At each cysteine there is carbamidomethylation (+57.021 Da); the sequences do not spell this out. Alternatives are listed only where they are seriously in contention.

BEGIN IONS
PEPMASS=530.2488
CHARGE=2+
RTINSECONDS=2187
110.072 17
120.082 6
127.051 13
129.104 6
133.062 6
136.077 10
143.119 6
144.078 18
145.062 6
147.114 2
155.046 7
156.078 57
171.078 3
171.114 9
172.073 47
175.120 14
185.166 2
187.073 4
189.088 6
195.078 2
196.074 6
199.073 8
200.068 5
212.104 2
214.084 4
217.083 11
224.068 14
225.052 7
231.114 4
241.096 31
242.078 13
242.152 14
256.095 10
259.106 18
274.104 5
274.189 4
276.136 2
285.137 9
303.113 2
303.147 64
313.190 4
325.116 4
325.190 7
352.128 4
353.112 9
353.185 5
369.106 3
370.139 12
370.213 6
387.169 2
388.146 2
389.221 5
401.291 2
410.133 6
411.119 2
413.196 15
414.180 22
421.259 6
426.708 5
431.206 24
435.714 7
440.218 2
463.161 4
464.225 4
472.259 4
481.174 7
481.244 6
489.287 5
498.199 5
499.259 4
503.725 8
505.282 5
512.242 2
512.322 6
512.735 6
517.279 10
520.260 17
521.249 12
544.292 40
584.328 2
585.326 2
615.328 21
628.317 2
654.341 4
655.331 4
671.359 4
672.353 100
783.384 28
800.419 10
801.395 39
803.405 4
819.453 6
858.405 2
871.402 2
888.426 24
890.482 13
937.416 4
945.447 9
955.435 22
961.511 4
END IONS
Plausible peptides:
* NGSEGALQFH: 99%
Chemical formula: C45H66N14O16; Calculated monoisotopic mass: 1058.4781 Da; Precursor error: +4.6 ppm; Protein: Vasoactive intestinal polypeptide receptor 2 (VIPR2, P41587); Taxon: Homo sapiens
Marked peaks: 672.353 = y6 | 303.147 = y2 | 156.078 = y1 | 172.073 = b2 | 544.292 = y4 | 801.395 = y7 | 241.096 = b3-H2O | 783.384 = y7-H2O | 431.206 = y3 | 888.426 = y8 | 414.180 = y3-NH3 | 615.328 = y5 | 144.078 = a2 | 259.106 = b3 | 110.072 = imm. H | 413.196 = y3-H2O | 242.152 = internal LQ | 242.078 = b3-NH3 | 127.051 = internal GS-H2O | 521.249 = precursor-H2O^2 | 370.139 = b4-H2O | 217.083 = internal SE | 256.095 = internal GSE-H2O | 285.137 = y2-H2O | 945.447 = y9 | 199.073 = internal SE-H2O | 155.046 = b2-NH3 | 435.714 = y8-H2O^2 | 120.082 = imm. F | 189.088 = internal SE-CO | 145.062 = internal GS | 370.213 = internal GALQ | 498.199 = b6-H2O | 389.221 = internal LQF | 274.104 = internal GSE | 464.225 = y9-H2O^2 | 187.073 = internal EG | 655.331 = y6-NH3 | 313.190 = internal ALQ | 231.114 = a3 | 276.136 = internal QF | 388.146 = b4 | 871.402 = y8-NH3

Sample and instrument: The sample was prepared from Homo sapiens. The experiment used HCD for fragmentation.